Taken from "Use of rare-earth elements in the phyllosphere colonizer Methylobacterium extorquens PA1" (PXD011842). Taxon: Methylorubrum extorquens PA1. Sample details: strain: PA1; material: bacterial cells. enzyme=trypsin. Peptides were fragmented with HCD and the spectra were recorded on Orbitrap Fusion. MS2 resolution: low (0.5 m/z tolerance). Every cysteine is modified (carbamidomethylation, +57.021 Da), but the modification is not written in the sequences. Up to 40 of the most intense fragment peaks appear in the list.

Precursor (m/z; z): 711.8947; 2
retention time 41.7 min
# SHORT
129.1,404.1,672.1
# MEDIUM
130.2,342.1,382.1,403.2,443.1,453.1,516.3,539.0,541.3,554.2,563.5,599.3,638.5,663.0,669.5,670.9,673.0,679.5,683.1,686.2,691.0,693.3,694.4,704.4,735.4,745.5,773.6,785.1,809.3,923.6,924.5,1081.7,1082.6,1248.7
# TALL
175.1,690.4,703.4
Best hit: [Carbamyl]-AARPAQVSVPVER (medium)
Measured neutral mass: 1421.775 Da
What each peak is: 175.1 [y1], 342.1 [b3], 403.2 [y3], 541.3 [y10++], 599.3 [y5], 638.5 [b6], 686.2 [y6], 703.4 [parent-H2O++], 923.6 [b9], 1081.7 [y10], 1082.6 [y10 isotope], 1248.7 [b12]